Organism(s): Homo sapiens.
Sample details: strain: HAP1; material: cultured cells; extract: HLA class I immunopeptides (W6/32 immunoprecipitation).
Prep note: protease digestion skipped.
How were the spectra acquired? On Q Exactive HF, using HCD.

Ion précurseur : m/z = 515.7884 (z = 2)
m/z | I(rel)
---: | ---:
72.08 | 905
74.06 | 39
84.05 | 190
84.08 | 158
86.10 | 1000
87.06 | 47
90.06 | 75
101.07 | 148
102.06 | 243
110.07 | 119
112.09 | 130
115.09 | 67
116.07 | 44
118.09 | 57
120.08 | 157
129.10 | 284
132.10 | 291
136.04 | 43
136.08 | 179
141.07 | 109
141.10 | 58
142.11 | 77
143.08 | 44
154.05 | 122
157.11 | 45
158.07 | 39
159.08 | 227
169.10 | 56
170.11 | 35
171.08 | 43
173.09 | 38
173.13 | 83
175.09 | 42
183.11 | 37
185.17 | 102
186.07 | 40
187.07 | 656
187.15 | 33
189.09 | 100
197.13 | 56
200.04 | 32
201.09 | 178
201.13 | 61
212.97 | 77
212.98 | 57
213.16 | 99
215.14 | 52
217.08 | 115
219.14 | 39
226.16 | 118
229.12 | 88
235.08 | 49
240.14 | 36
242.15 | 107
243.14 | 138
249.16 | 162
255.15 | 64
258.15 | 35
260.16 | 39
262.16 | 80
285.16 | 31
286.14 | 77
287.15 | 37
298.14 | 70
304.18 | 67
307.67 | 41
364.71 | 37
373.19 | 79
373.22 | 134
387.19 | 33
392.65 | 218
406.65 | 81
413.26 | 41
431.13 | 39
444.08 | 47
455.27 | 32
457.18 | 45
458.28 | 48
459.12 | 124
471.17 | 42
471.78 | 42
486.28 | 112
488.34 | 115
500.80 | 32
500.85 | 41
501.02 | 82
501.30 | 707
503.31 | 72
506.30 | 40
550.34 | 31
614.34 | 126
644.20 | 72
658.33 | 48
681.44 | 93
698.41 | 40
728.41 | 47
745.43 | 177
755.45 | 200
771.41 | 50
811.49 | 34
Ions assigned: {"y1": 132.10, "y2": 260.16, "y6": 745.43, "y6^2+": 373.22, "b2": 187.07, "b3": 286.14, "b6": 658.33, "b7": 771.41, "y2-H2O": 242.15, "y2-NH3": 243.14, "y6-CH4SO": 681.44, "y6-NH3": 728.41, "y6-NH3^2+": 364.71, "a2": 159.08, "a3": 258.15, "internal PKM(+15.99)": 373.19, "internal PKM(+15.99)I": 486.28, "internal PKM(+15.99)IQ": 614.34, "immonium V": 72.08, "immonium E-H2O": 84.05, "immonium K-NH3": 84.08, "immonium L/I": 86.10, "immonium Q": 101.07, "immonium E": 102.06}
Best candidate: GEVPKM(+15.99)IQL (secure, 98%)
Formula: C45H79N11O14S | Mass error: +9.1 ppm | Explained intensity: 45% | Bonds covered: 5 of 8 | Protein match: Cilium assembly protein DZIP1 (DZIP1, Q86YF9) | Position in protein: 628-636 | Species: Homo sapiens | Neutral mass: 1029.562 Da | Residues whose order the peaks leave open: G1-E2, P4-M6